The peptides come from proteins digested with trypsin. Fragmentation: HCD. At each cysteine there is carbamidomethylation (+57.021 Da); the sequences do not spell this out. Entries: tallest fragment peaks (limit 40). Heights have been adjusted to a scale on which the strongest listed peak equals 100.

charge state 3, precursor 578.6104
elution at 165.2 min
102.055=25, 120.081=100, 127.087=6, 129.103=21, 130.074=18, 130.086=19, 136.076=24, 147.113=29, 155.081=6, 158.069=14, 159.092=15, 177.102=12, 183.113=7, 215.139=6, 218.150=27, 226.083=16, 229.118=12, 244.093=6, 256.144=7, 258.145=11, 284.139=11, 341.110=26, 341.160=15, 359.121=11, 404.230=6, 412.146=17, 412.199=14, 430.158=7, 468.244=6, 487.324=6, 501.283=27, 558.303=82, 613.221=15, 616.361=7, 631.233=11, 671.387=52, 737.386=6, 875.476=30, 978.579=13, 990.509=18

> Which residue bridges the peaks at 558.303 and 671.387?
Delta = 113.084; match: leucine or isoleucine (L/I) (residue mass 113.084).

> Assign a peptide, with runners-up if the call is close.
ENDASNIDGFLGPWAK
Match probability: 0.99

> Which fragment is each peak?
102.06 [a1], 120.08 [F immonium], 127.09 [internal GP-CO], 129.10 [y1-H2O], 130.09 [y1-NH3], 147.11 [y1], 155.08 [internal GP], 159.09 [W immonium], 218.15 [y2], 226.08 [b2-H2O], 229.12 [internal ID], 244.09 [b2], 256.14 [internal PW-CO], 284.14 [internal PW], 341.11 [b3-H2O], 341.16 [internal GPW], 359.12 [b3], 404.23 [y3], 412.15 [b4-H2O], 412.20 [internal GPWA], 430.16 [b4], 501.28 [y4], 558.30 [y5], 613.22 [b6-H2O], 631.23 [b6], 671.39 [y6], 875.48 [y8], 990.51 [y9]